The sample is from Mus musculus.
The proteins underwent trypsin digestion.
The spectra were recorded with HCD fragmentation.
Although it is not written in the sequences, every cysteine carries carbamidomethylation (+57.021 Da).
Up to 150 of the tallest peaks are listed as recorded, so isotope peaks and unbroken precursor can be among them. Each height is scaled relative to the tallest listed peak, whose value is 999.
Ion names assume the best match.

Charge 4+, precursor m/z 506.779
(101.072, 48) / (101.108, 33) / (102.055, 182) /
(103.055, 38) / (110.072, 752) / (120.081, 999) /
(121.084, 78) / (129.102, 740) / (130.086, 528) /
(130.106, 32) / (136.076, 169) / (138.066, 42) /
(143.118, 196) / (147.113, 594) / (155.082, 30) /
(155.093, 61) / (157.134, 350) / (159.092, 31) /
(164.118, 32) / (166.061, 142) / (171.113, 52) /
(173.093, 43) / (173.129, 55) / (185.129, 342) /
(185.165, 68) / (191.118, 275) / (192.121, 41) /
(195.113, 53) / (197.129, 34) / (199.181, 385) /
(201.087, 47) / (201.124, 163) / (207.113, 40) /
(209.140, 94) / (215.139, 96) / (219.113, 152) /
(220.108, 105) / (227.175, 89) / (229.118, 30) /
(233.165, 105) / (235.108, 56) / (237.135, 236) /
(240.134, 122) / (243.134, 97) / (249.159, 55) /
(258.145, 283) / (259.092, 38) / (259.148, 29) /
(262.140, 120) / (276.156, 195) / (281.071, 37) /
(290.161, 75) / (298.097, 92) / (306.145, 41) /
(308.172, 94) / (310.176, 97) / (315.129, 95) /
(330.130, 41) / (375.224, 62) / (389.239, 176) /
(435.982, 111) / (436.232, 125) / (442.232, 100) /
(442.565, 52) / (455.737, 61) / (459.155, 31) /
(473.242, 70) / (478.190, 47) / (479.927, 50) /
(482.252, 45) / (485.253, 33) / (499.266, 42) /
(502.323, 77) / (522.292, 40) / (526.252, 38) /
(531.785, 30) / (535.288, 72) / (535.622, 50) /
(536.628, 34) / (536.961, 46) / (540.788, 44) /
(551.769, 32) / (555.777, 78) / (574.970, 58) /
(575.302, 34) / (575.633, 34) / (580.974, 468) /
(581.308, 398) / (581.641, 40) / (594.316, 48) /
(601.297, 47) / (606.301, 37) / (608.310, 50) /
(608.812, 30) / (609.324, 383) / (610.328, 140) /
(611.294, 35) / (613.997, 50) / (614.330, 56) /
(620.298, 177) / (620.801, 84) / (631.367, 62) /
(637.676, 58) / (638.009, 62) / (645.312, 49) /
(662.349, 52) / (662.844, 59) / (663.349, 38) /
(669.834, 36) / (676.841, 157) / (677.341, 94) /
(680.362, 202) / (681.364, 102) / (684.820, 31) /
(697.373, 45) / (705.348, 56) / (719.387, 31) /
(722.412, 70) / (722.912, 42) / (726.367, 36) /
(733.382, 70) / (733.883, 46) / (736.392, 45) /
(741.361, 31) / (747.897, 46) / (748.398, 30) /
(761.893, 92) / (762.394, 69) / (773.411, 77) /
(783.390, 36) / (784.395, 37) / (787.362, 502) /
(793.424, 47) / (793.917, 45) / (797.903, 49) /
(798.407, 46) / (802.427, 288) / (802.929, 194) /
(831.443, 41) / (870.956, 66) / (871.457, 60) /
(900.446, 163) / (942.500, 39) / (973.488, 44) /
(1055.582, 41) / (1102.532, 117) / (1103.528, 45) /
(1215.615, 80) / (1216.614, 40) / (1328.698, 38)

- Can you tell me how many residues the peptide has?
  Length: 18 residues.

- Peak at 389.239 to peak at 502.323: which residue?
  Taking the difference yields 113.084, in agreement with leucine or isoleucine (L/I), residue mass 113.084.

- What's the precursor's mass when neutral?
  The calculation (m/z − 1.00728) × 4 returns 2023.087 Da.

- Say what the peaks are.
  101.108: imm K; 102.055: imm E; 110.072: imm H; 129.102: y1-H2O; 130.086: y1-NH3; 130.106: y1-H2O M+1; 147.113: y1; 157.134: a2; 185.129: b2; 258.145: y2-H2O; 259.148: y2-H2O M+1; 276.156: y2; 308.172: internal AVH; 330.130: internal AEE; 389.239: y3; 435.982: y15^4+; 436.232: y15^4+ M+1; 502.323: y4; 535.288: y14^3+; 535.622: y14^3+ M+1; 580.974: y15^3+; 581.308: y15^3+ M+1; 581.641: y15^3+ M+2; 613.997: y16^3+; 614.330: y16^3+ M+1; 631.367: y5; 637.676: y17^3+; 638.009: y17^3+ M+1; 697.373: b13^2+; 722.412: y13^2+; 722.912: y13^2+ M+1; 761.893: b14^2+; 762.394: b14^2+ M+1; 793.424: y14-H2O^2+; 802.427: y14^2+; 802.929: y14^2+ M+1; 831.443: y7; 870.956: y15^2+; 871.457: y15^2+ M+1

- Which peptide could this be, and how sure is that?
  IAVHCTVRGAKAEEILEK (confidence 99%)